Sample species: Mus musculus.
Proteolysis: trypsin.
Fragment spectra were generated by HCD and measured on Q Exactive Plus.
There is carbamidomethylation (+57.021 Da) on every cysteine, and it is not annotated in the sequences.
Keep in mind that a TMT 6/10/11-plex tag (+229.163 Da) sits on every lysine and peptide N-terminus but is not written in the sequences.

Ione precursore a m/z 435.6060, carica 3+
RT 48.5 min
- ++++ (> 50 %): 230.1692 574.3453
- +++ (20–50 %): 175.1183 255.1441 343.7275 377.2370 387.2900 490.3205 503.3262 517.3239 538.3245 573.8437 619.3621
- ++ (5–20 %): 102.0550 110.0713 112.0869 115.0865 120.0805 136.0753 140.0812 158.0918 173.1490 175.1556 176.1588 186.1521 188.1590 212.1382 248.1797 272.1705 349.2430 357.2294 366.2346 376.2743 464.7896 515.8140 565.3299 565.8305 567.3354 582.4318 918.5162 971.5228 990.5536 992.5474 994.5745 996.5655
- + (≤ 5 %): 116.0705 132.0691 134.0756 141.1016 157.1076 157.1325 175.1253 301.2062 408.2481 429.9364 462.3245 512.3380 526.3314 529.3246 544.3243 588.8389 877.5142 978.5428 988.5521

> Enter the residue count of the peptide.
It has 7 residues.

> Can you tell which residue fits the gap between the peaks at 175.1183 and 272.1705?
The difference is 97.0522, which corresponds to proline (P), residue mass 97.0528.

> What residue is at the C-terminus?
Arginine (R).

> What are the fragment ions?
175.1183 -> y1 +R | 272.1705 -> y2 +P | 343.7275 -> y4++ +GK | 408.2481 -> y5++ +Q[Deamidated] | 464.7896 -> y6++ +L | 377.2370 -> b1 +F | 490.3205 -> b2 +L | 619.3621 -> b3 +Q[Deamidated] | 517.3239 -> b5++ +GK | 157.1076 -> y1-H2O | 158.0918 -> y1-NH3 | 255.1441 -> y2-NH3 | 349.2430 -> a1 | 462.3245 -> a2 | 512.3380 -> GKP internal | 544.3243 -> Q[Deamidated]GK internal | 112.0869 -> immonium R-NH3 | 120.0805 -> immonium F | 230.1692 -> cleaved tag

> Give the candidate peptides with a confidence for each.
  FLQ[Deamidated]GKPR (prob. 95%)

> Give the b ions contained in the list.
b1, b2, b3 and b5.

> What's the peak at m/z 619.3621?
The annotation at m/z 619.3621 is b3, which stands for the first 3 residues (FLQ), charge 1+.